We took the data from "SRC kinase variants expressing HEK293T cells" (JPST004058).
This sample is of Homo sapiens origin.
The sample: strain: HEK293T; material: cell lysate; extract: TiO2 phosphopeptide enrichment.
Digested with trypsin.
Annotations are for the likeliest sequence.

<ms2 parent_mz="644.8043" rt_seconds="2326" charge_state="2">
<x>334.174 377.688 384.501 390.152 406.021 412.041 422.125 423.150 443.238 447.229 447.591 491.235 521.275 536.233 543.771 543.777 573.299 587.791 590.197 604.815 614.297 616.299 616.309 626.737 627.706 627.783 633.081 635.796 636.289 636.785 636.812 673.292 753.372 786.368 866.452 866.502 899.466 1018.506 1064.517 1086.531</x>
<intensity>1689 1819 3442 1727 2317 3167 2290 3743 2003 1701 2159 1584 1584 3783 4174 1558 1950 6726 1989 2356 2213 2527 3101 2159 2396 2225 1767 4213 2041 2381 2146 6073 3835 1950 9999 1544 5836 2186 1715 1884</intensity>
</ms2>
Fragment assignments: 334.174 [int. GYL]; 423.150 [b4+]; 536.233 [b5+]; 543.771 [y8++]; 616.309 [y4+]; 635.796 [precursor-H2O++]; 636.289 [precursor-NH3++]; 636.785 [precursor-NH3++ isotope]; 673.292 [b6+]; 753.372 [y5+]; 786.368 [b7+]; 866.452 [y6+]; 899.466 [b8+]; 1086.531 [y8+]
Match: DSGYLHLLY(ph)K (99%)
Modifications: phosphorylation on Y9; Molecular formula: C57H86N13O19P; Theoretical neutral mass: 1287.5901 Da; Explained intensity: 48%; Cleavages seen: 6 of 9; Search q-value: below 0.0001; Stretches of unproven order: D1-S2, G3-Y4, Y9-K10